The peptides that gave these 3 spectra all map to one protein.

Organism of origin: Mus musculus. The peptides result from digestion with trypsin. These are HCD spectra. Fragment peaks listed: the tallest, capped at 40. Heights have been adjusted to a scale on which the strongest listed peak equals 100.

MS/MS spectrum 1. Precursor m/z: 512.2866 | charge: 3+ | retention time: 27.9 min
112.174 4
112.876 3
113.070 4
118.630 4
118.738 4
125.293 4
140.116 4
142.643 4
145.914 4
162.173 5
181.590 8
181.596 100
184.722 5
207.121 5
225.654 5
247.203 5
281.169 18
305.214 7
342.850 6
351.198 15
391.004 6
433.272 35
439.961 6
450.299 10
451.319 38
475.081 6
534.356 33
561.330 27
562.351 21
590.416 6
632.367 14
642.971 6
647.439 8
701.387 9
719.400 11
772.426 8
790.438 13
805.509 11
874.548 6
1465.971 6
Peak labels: y1 +K(tmtpro) = 451.319 | b1 +(tmtpro)-Q = 433.272 | b2 +Q = 561.330 | b3 +A = 632.367 | b4 +S = 719.400 | b5 +A = 790.438 | y2-H3PO4 = 534.356 | y3-H3PO4 = 647.439 | y5-H3PO4 = 805.509 | b4-H2O = 701.387 | b5-H2O = 772.426 | intact tag = 305.214
Best hit: (tmtpro)-QQASAIT(ph)K(tmtpro) (prob. 99%)

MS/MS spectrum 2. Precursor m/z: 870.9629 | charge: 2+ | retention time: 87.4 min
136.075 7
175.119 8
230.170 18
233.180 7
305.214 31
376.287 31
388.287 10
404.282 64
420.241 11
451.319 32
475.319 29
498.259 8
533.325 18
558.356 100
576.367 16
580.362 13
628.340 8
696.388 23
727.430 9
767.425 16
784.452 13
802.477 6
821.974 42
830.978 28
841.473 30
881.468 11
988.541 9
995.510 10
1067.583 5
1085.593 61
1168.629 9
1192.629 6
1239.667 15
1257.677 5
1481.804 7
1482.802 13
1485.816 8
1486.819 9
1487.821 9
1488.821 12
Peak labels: y1 +K(tmtpro) = 451.319 | y2 +E = 580.362 | y3 +F = 727.430 | y4 +G = 784.452 | y5 +G = 841.473 | y6 +F = 988.541 | y7 +P = 1085.593 | b1 +(tmtpro)-V = 404.282 | b2 +A = 475.319 | y4-NH3 = 767.425 | y7-H2O = 1067.583 | y8-H3PO4 = 1168.629 | y9-H3PO4 = 1239.667 | b3-H3PO4 = 558.356 | b5-H3PO4 = 802.477 | b9-H3PO4 = 1192.629 | a1 = 376.287 | a3 = 628.340 | prec-H3PO4^2 = 821.974 | intact tag = 305.214
Best hit: (tmtpro)-VAT(ph)PFGGFEK(tmtpro) (prob. 99%)

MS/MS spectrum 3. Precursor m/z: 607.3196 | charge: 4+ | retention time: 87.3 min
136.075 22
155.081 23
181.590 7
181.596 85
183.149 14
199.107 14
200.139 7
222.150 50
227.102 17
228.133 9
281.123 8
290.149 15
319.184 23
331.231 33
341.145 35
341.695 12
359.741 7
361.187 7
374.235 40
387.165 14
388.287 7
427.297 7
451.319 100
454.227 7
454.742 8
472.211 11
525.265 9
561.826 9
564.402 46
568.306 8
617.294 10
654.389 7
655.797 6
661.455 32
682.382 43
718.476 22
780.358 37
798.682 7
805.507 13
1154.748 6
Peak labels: y1 +K(tmtpro) = 451.319 | y2 +L = 564.402 | y3 +P = 661.455 | y3^2 = 331.231 | y4 +G = 718.476 | y4^2 = 359.741 | y5 +S = 805.507 | y8^2 +PGY = 561.826 | b1 +(tmtpro)-S(ph) = 472.211 | b4 +PPN = 780.358 | b4-H3PO4 = 682.382 | int(PG) = 155.081 | int(PE-CO) = 199.107 | int(NI-CO) = 200.139 | int(PE) = 227.102 | int(NI) = 228.133 | int(NPE) = 341.145 | int(PENI) = 454.227 | int(PENIA) = 525.265 | immonium Y = 136.075
Best hit: (tmtpro)-S(ph)PPNPENIAPGYSGPLK(tmtpro) (prob. 99%)

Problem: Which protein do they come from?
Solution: Myozenin-2 (Myoz2, Q9JJW5).

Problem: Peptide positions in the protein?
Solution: QQASAITK (13-20), SPPNPENIAPGYSGPLK (116-132), VATPFGGFEK (188-197).

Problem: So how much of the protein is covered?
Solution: 13%, that is 35 of 264 residues.